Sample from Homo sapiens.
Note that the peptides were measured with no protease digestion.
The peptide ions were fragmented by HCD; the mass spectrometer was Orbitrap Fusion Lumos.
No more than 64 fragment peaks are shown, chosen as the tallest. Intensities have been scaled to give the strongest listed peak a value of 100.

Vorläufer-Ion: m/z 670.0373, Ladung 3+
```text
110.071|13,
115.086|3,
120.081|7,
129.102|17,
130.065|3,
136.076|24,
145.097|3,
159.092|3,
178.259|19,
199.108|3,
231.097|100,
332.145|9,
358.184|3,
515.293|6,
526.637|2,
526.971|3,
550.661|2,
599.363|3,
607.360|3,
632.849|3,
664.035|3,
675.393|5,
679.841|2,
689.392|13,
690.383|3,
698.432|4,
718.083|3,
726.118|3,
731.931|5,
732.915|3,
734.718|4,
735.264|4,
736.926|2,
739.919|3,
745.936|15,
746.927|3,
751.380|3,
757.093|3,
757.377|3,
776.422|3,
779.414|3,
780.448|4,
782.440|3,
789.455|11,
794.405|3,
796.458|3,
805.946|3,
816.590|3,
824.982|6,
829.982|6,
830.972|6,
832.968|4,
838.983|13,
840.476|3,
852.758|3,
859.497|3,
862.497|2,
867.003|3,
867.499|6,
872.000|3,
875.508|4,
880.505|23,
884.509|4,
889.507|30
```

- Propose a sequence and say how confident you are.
  SNRIKVWKDHLISVTPD
Est. probability: 0.99
Other possibilities: none in contention

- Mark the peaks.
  [(231.10, "y2 +PD"), (332.15, "y3 +T"), (358.18, "b3 +SNR"), (599.36, "b5 +IK"), (698.43, "b6 +V"), (884.51, "b7 +W"), (632.85, "b10²⁺ +KDH"), (689.39, "b11²⁺ +L"), (745.94, "b12²⁺ +I"), (789.46, "b13²⁺ +S"), (838.98, "b14²⁺ +V"), (889.51, "b15²⁺ +T"), (736.93, "b12-H2O²⁺"), (780.45, "b13-H2O²⁺"), (829.98, "b14-H2O²⁺"), (880.51, "b15-H2O²⁺"), (664.04, "precursor-H2O³⁺"), (199.11, "int TP"), (110.07, "H immonium"), (159.09, "W immonium")]

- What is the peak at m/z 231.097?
  m/z 231.097: y2, the last 2 residues (PD), charge 1+.

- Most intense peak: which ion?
  mz=231.097; ion=y2; description=the last 2 residues (PD), charge 1+

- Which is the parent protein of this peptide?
  Inter-alpha-trypsin inhibitor heavy chain H5 (ITIH5, Q86UX2), residues 337 to 353.

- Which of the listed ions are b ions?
  b3, b5, b6, b7, b10, b11, b12, b13, b14 and b15.